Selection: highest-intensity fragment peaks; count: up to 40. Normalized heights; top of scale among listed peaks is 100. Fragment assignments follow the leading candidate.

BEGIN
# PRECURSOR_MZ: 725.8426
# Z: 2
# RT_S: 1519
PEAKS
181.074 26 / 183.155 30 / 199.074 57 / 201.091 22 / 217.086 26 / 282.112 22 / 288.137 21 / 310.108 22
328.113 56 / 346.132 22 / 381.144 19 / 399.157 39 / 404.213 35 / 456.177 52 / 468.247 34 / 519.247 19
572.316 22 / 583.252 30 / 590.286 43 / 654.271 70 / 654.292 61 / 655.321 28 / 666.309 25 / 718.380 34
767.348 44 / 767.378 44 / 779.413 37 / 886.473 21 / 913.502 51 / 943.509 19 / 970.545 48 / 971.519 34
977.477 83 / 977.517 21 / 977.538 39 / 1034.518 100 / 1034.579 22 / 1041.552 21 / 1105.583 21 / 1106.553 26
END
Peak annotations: y5+ (583.252) | y6+ +A (654.292) | y7+ +I (767.378) | y9+ +PL (977.517) | y11+ +AG (1105.583) | b2+ +ES (217.086) | b3+ +E (346.132) | y5-CH4SO+ (519.247) | y6-CH4SO+ (590.286) | y10-CH4SO+ (970.545) | b2-H2O+ (199.074) | b3-H2O+ (328.113) | b4-H2O+ (399.157) | b5-H2O+ (456.177) | b7-H2O+ (666.309) | b8-H2O+ (779.413) | int EA (201.091)
Candidate peptides:
* ESEAGPLIADSM[Oxidation]SK - confident, 99%
Mods: oxidation on M12; Molecular formula: C59H99N15O25S; Intensity explained: 43%; Backbone bonds with an ion: 6 of 13; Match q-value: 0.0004; Precursor neutral mass: 1449.671 Da; Residues the ladder does not order: E1-S2, A4-G5, P6-L7, D10-K14

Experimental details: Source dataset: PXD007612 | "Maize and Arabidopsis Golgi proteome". The study covers Arabidopsis thaliana and Zea mays. The proteins were cleaved with trypsin. Note that the instrument was TripleTOF 5600.